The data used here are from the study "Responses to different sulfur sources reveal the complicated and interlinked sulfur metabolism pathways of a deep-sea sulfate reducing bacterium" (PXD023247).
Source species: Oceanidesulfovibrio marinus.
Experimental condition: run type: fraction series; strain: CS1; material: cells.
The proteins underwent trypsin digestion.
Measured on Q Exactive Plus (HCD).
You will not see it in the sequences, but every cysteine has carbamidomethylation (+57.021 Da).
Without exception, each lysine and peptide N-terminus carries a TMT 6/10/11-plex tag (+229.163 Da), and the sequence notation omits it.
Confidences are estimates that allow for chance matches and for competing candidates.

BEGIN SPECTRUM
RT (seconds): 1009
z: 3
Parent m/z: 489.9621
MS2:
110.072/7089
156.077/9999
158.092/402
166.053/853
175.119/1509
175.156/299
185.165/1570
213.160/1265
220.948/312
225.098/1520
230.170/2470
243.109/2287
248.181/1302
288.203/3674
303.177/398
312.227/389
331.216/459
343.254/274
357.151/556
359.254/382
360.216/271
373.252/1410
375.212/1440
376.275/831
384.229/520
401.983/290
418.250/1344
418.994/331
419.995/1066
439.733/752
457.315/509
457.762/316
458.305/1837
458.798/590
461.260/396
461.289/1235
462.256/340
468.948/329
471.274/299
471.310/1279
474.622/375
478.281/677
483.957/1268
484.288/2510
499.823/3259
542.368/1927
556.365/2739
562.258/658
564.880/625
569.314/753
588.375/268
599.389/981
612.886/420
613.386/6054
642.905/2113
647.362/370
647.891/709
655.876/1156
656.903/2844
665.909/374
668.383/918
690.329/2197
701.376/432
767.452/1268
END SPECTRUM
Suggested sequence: TGKPVGINSH (99%)
Modified residues: only the fixed ones
Molecular formula: C59[13C]8H112N16[15N]2O18
Error: +2.3 ppm
Share of listed intensity explained: 53%
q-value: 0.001
Source protein: Haloacid dehalogenase-like hydrolase (E8L03_07200, A0ABX6NFB5)
Precursor neutral mass: 1466.864 Da
Residues the ladder does not order: G2-K3, P4-V5
Matched peaks:
156.077,y1
243.109,y2
357.151,y3
331.216,b1
373.252,b3^2
471.310,b5^2
499.823,b6^2
556.365,b7^2
613.386,b8^2
656.903,b9^2
225.098,y2-H2O
647.891,b9-H2O^2
483.957,prec-H2O^3
484.288,prec-NH3^3
110.072,Imm-H
230.170,whole tag